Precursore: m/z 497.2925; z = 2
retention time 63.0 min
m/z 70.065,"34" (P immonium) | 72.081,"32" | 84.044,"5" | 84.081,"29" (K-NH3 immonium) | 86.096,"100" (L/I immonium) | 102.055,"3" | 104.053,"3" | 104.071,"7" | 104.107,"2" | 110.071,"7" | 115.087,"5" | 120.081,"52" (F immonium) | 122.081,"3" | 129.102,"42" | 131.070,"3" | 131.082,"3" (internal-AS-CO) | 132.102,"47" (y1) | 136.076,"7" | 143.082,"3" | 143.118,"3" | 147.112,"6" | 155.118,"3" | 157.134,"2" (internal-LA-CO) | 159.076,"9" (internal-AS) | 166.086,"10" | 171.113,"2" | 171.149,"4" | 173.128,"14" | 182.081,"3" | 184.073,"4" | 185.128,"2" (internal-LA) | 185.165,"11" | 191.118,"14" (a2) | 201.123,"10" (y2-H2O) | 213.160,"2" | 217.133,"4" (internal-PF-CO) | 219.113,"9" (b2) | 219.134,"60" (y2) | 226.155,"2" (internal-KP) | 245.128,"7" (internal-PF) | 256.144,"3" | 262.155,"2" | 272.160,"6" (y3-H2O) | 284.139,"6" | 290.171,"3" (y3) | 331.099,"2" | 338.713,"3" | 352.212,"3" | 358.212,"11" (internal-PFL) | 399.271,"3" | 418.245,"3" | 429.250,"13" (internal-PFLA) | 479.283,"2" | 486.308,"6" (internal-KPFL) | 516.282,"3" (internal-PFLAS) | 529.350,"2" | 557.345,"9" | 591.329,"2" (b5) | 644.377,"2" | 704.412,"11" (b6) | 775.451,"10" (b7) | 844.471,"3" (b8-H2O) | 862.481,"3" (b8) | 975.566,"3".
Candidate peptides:
1. FAKPFLASL	firm
PTMs: none
Molecular formula: C50H76N10O11
Intensity explained: 67%
Backbone bonds with an ion: 5 of 8
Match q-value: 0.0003
From protein: DDB1- and CUL4-associated factor 13 (DCAF13, Q9NV06)
Location: 54-62
Order taken from the database: F1-A2, K3-F5

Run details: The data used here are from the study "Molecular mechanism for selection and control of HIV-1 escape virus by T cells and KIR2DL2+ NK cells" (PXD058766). Species in the dataset: Homo sapiens and Human immunodeficiency virus 1. Sample conditions: strain: CD4.221-C*12:02; material: B lymphoblastoid cells; treatment: HIV-1 NL4-3 PolV472A infection; genotype: virus Pol V472A mutant; time: 3 days post infection; extract: HLA class I peptides (W6/32 immunoprecipitation); fraction: even fraction pool. Was there a digestion step? No, the peptides were measured without protease treatment. The data come from Q Exactive HF.